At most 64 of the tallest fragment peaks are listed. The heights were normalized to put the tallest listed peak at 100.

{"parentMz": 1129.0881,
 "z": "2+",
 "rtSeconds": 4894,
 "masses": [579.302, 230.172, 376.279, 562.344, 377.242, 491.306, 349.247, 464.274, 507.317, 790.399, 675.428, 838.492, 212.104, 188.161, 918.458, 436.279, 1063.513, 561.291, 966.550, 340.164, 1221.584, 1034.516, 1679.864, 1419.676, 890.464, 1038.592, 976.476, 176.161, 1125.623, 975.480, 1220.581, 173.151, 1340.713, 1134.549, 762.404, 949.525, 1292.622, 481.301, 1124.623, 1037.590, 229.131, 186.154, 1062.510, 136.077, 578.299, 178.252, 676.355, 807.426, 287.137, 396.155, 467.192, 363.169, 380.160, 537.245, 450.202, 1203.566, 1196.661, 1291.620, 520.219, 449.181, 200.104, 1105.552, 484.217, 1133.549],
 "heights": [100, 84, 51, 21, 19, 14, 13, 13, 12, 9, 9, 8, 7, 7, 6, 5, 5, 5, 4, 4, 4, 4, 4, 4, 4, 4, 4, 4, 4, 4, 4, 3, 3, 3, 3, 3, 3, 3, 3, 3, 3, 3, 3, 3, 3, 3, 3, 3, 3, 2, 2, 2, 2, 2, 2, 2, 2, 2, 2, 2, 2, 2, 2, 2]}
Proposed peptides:
  (tmt)-FSDPNQGSASAQYIADK(tmt) 99%
Mods: a TMT 6/10/11-plex tag on the N-terminus and a TMT 6/10/11-plex tag on K17
Formula: C93[13C]8H155N23[15N]2O33
Calculated mass: 2256.1428 Da
Explained intensity: 85%
Cleavages seen: 16 of 16
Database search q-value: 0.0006
Source protein: Extracellular ligand-binding receptor (Dhaf_4926, B8G0I4)
Termini: one end was not made by the enzyme
Fragment annotation:
136.077 imm. Y
200.104 internal AQ
212.104 internal PN
230.172 cleaved tag
287.137 internal SAQ
340.164 internal PNQ
349.247 a_1
363.169 internal AQY
376.279 y_1
377.242 b_1
436.279 a_2
450.202 internal SAQY
464.274 b_2
484.217 internal PNQGS
491.306 y_2
561.291 b_3-H2O
562.344 y_3
579.302 b_3
675.428 y_4
676.355 b_4
762.404 a_5
790.399 b_5
838.492 y_5
890.464 a_6
918.458 b_6
949.525 y_6-NH3
966.550 y_6
975.480 b_7
976.476 b_7 iso1
1034.516 a_8
1037.590 y_7
1062.510 b_8
1105.552 a_9
1124.623 y_8
1125.623 y_8 iso1
1133.549 b_9
1203.566 b_10-NH3
1220.581 b_10
1221.584 b_10 iso1
1291.620 b_11
1292.622 b_11 iso1
1419.676 b_12

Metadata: The sample was obtained from Desulfitobacterium hafniense DCB-2. Experimental condition: strain: DCB-2; material: cells; extract: OFF-Gel peptide fraction; fraction: 01. The digest was prepared with trypsin. Acquisition details: instrument Orbitrap Fusion Lumos, fragmentation HCD.